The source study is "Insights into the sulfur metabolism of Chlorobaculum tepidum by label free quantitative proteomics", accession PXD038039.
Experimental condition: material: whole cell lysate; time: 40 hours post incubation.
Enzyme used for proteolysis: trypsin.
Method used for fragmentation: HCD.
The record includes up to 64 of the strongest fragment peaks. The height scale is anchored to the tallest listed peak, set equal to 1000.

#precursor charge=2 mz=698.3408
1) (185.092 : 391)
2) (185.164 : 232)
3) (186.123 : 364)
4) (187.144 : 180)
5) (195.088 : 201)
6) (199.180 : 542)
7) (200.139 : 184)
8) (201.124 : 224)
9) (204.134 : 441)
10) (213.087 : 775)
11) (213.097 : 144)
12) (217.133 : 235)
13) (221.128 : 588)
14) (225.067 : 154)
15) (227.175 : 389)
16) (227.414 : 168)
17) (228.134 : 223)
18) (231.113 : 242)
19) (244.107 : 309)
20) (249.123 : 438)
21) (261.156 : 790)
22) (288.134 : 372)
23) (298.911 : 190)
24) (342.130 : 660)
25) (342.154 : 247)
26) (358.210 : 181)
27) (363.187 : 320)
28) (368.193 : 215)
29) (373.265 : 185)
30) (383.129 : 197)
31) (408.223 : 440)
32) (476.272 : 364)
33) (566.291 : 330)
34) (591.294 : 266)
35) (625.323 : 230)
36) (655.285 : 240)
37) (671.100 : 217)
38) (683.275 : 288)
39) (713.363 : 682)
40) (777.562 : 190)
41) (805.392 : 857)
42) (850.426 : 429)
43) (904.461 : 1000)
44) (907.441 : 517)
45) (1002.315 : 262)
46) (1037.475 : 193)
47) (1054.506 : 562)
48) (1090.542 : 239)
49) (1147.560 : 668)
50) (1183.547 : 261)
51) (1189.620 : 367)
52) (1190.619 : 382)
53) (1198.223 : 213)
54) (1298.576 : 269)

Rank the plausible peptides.
1) FTGWVDVDLSEK	0.99

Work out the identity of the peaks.
y8 at 904.461 | b7 at 805.392 | y10 at 1147.560 | a2 at 221.128 | b2 at 249.123 | b3-18 at 288.134 | y4 at 476.272 | y3 at 363.187 | b5 at 591.294 | b2-18 at 231.113 | y9 at 1090.542

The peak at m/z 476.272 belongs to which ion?
Identity of m/z 476.272: y4 - the last 4 residues (LSEK), charge 1+.

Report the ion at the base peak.
m/z: 904.461 | Ion: y8 | Description: the last 8 residues (VDVDLSEK), charge 1+

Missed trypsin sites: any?
No missed sites.